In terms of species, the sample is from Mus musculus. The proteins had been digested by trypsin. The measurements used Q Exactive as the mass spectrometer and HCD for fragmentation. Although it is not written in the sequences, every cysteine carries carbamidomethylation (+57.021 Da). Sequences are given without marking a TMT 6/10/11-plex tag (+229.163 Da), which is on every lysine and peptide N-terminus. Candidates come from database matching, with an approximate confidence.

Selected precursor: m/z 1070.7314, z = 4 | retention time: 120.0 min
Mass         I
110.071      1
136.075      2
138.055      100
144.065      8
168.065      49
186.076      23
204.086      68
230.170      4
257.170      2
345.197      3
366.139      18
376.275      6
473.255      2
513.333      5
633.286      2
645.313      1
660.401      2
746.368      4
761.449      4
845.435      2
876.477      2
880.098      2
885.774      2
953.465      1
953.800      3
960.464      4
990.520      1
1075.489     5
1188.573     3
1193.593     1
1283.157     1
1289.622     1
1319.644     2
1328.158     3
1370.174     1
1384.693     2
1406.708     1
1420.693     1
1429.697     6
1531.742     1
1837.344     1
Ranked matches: {"DQCIVDDITYNVN(HexNAc4Hex5)DTFHK via the M+2 peak": "probable"}
Modifications: an N-glycan of composition HexNAc4Hex5 on N13; Molecular formula: C172[13C]8H283N31[15N]2O83S; Bonds covered: 15 of 17; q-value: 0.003; Source protein: Fibronectin (Fn1, P11276); Position in protein: 516-533
Peak identities: y1 +K (376.275), y2 +H (513.333), y2^2 (257.170), y3 +F (660.401), y4 +T (761.449), y5 +D (876.477), y6 +N (990.520), b1 +D (345.197), b2 +Q (473.255), b3 +C (633.286), b4 +I (746.368), b5 +V (845.435), b6 +D (960.464), b7 +D (1075.489), b8 +I (1188.573), b9 +T (1289.622), HexNAc fragment oxonium (138.055), HexNAc fragment oxonium (144.065), HexNAc-2H2O oxonium (168.065), HexNAc-H2O oxonium (186.076), HexNAc oxonium (204.086), HexHexNAc oxonium (366.139), Y0^3 (885.774), Y1^3 (953.465), Y0^2 (1328.158), Y1^2 (1429.697), H immonium (110.071), Y immonium (136.075), intact tag (230.170), Y1^3 isotope (953.800)